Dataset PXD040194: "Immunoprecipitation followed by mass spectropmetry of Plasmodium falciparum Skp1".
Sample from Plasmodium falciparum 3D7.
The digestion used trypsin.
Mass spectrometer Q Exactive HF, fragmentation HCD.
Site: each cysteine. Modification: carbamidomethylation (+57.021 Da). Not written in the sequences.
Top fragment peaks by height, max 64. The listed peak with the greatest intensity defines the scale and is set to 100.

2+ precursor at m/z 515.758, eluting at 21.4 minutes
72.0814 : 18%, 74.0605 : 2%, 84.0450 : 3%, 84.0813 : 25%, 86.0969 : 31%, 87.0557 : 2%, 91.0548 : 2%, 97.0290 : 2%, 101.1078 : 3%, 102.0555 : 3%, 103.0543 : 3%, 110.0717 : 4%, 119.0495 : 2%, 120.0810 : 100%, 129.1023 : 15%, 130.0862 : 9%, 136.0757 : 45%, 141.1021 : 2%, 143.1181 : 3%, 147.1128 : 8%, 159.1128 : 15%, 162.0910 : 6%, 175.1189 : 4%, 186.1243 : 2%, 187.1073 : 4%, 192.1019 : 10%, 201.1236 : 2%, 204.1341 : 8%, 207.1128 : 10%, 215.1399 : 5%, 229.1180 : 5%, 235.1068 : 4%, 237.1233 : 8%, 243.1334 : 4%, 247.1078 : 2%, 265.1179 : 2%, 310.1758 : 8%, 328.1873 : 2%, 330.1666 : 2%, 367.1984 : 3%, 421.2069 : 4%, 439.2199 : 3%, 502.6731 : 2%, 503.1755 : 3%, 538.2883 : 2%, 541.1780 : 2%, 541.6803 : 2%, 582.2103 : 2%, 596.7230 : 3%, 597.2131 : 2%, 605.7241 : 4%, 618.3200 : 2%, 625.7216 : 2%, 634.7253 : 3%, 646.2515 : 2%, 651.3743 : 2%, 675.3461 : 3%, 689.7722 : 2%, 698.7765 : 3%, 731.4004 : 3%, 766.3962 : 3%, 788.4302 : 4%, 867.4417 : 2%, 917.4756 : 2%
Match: YTDLVEYK
Est. probability: 99%
Modified residues: none
Monoisotopic mass: 1029.5019 Da
Bonds covered: 7 of 7
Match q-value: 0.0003
Residues the ladder does not order: none
Ion assignments: 147.1128 [y1] | 310.1758 [y2] | 439.2199 [y3] | 538.2883 [y4] | 651.3743 [y5] | 766.3962 [y6] | 867.4417 [y7] | 265.1179 [b2] | 129.1023 [y1-18] | 130.0862 [y1-17] | 421.2069 [y3-18] | 247.1078 [b2-18] | 237.1233 [a2] | 328.1873 [DLV internal] | 330.1666 [TDL internal] | 72.0814 [imm V] | 74.0605 [imm T] | 84.0450 [imm E-18] | 84.0813 [imm K-17] | 86.0969 [imm L/I] | 101.1078 [imm K] | 102.0555 [imm E] | 136.0757 [imm Y]